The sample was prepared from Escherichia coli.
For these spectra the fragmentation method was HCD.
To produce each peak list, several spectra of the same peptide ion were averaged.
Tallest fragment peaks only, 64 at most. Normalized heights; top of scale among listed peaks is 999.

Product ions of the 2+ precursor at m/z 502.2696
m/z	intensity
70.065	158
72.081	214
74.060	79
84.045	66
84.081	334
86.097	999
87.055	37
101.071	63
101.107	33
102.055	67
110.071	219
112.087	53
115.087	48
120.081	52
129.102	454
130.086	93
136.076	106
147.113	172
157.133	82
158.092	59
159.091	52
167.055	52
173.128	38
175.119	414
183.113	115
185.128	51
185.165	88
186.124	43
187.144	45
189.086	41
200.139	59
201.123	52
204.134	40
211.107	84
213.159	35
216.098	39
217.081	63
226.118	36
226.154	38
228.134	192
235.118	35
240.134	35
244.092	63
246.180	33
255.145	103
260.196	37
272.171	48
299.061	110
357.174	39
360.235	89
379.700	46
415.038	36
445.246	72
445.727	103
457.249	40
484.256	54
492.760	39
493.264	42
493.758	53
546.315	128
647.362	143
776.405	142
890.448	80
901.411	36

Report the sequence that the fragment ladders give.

Precursor m/z 502.2696 at 2+ works out to 1002.525 Da neutral mass.

y ions read from the C-terminal end; the starting point is water plus a proton (19.018):
y1 175.119: +156.101 = R
y3 360.235: +185.116 = a mass that would fit G + K
y4 546.315: +186.080 = W
y5 647.362: +101.047 = T
y6 776.405: +129.043 = E
y7 890.448: +114.043 = N
MH+ - last y ion: 113.08 = L/I

The b series is read from the N-terminus and starts from a proton (1.007):
b2 228.134: +227.127 = a mass that would fit A + R, or L/I + N, or Q + V
b3 357.174: +129.040 = E

From these steps alone: LNETW[185.116]R. Mass does not tell L from I, so L stands for either.

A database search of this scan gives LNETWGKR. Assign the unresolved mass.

GK accounts for the 185.116 gap (calc. 185.116).
Peptide mass: 1002.525 Da (calculated).

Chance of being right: 0.99
Peak identities: imm. L/I = 86.097, y1 = 175.119, imm. K-NH3 = 84.081, b2 = 228.134, y5 = 647.362, y6 = 776.405, y4 = 546.315, y7²⁺ = 445.727, y3 = 360.235, b2-NH3 = 211.107, y7 = 890.448, imm. T = 74.060, imm. E = 102.055, imm. E-H2O = 84.045, internal NE = 244.092, y1-NH3 = 158.092, a2 = 200.139, imm. R-NH3 = 112.087, precursor-NH3²⁺ = 493.758, imm. W = 159.091, y6-H2O²⁺ = 379.700, internal GK = 186.124, precursor-H2O²⁺ = 493.264, internal NE-CO = 216.098, b3 = 357.174, imm. N = 87.055, imm. K = 101.107